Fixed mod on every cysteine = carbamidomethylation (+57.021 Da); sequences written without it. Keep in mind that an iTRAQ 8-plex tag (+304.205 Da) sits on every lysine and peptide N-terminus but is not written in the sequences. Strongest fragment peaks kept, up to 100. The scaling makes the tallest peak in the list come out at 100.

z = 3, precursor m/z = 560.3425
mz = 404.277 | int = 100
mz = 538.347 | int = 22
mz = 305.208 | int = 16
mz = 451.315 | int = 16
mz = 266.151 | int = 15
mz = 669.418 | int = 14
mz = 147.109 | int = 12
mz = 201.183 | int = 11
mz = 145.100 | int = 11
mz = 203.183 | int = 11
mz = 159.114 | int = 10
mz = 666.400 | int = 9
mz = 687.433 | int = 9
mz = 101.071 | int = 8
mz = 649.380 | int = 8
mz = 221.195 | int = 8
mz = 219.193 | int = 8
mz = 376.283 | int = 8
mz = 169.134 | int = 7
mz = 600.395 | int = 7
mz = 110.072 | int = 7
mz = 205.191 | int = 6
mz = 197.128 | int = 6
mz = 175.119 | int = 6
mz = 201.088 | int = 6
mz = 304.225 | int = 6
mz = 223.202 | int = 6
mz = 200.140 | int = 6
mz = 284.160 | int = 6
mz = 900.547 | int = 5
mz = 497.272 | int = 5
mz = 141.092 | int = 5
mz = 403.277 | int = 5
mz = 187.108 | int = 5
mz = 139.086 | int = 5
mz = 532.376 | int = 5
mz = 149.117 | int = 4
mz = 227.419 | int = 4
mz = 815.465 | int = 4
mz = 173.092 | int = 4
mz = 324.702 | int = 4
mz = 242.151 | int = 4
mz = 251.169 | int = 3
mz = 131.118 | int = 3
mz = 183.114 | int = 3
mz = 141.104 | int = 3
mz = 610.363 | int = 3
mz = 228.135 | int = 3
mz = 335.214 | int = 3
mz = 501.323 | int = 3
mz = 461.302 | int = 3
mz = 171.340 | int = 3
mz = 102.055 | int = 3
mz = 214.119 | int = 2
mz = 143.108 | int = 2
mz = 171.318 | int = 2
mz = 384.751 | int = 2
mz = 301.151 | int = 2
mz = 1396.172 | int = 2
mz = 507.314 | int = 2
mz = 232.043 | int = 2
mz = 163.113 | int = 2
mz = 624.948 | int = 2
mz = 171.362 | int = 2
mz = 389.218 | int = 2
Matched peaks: y_1 +K = 451.315; y_2 +S = 538.347; y_3 +Q = 666.400; b_1 +V = 404.277; b_2 +P = 501.323; b_3 +V = 600.395; b_4 +S = 687.433; b_6 +VN = 900.547; y_3-NH3 = 649.380; y_3-H2O^2+ = 324.702; b_4-H2O = 669.418; a_1 = 376.283; internal VS = 187.108; internal PV = 197.128; internal VN = 214.119; internal PVS = 284.160; internal SVN = 301.151; internal PVSVN = 497.272; imm. Q = 101.071; cleaved tag = 305.208
Proposed peptide: VPVSVNLQSK [90%]
Molecular formula: C61[13C]14H131N19[15N]2O21
Theoretical neutral mass: 1678.0239 Da
Mass error: -10.8 ppm
Intensity explained: 53%
Bond coverage: 8 of 9
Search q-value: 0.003
Neutral mass: 1678.006 Da
Order not shown by the fragments: V5-N6

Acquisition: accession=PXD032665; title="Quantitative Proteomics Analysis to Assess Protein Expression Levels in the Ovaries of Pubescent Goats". Species: Capra hircus. Experimental condition: strain: Anhui white goat; material: ovary; itraq mix: prepubertal and pubertal ovaries. The peptides come from proteins digested with trypsin. Data acquired on Q Exactive HF.